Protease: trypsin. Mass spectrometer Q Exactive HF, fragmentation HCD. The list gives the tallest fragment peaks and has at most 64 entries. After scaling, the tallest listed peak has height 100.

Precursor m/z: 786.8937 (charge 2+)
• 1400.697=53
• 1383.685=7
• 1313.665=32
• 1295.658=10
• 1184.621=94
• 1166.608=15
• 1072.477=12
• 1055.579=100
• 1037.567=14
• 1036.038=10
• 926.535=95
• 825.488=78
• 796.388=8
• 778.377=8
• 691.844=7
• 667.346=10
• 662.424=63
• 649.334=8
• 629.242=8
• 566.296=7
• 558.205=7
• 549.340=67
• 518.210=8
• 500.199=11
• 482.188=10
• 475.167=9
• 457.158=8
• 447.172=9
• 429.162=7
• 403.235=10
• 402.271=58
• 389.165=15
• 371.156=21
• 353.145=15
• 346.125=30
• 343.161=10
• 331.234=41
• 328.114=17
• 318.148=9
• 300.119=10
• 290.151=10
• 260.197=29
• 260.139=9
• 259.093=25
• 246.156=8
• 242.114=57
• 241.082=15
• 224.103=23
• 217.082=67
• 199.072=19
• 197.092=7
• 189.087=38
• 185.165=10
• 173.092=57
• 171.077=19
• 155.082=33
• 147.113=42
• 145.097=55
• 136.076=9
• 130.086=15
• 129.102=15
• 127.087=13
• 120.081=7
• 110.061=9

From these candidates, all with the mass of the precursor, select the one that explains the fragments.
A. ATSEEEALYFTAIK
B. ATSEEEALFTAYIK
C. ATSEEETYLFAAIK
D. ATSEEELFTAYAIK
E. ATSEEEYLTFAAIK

Option C. b and y ions matched to peaks: 11 for A, 10 for B, 15 for C, 11 for D and 13 for E.

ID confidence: 99%
Peak labels:
Imm-F 120.08
y1-H2O 129.10
y1-NH3 130.09
Imm-Y 136.08
a2 145.10
y1 147.11
b2-H2O 155.08
TS-H2O internal 171.08
b2 173.09
TS internal 189.09
SE-H2O internal 199.07
SE internal 217.08
EE-H2O internal 241.08
b3-H2O 242.11
EE internal 259.09
y2 260.20
FAA internal 290.15
SEE-H2O internal 328.11
y3 331.23
SEE internal 346.13
b4-H2O 371.16
b4 389.17
y4 402.27
LFAA internal 403.24
TSEE internal 447.17
SEEE internal 475.17
b5-H2O 500.20
b5 518.21
y5 549.34
b6-H2O 629.24
y6 662.42
y12-H2O++ 691.84
parent-NH3++ 778.38
y7 825.49
y8 926.54
y9-H2O 1037.57
y9 1055.58
y10-H2O 1166.61
y10 1184.62
y11-H2O 1295.66
y11 1313.67
y12 1400.70